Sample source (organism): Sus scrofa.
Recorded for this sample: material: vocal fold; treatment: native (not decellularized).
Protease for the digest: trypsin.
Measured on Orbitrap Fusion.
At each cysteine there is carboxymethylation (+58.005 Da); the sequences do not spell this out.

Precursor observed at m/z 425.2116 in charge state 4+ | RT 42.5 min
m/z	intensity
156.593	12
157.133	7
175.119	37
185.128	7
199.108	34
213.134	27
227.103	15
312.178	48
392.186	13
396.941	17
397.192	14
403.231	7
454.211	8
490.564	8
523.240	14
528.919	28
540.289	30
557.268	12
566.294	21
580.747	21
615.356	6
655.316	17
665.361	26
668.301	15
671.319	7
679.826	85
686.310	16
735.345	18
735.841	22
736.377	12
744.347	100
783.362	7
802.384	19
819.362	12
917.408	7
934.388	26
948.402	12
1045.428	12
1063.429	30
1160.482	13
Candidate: IPEGERVDFDDIHR
Confidence: 99%
Modified residues: none
Precursor error: +0.2 ppm
Intensity explained: 64%
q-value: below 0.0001
Source protein: Troponin T, slow skeletal muscle (TNNT1, Q75ZZ6)
Order taken from the database: G4-V7
Peaks accounted for:
y2 2+ 156.593
y1 175.119
internal-PE-CO 199.108
y3 2+ 213.134
internal-PE 227.103
y2 312.178
y13 4+ 396.941
y13 4+ 13C 397.192
y13 3+ 528.919
y4 540.289
y5 655.316
y11-NH3 2+ 671.319
y11 2+ 679.826
y12-H2O 2+ 735.345
y12-H2O 2+ 13C 735.841
y12 2+ 744.347
y6 802.384
y7 917.408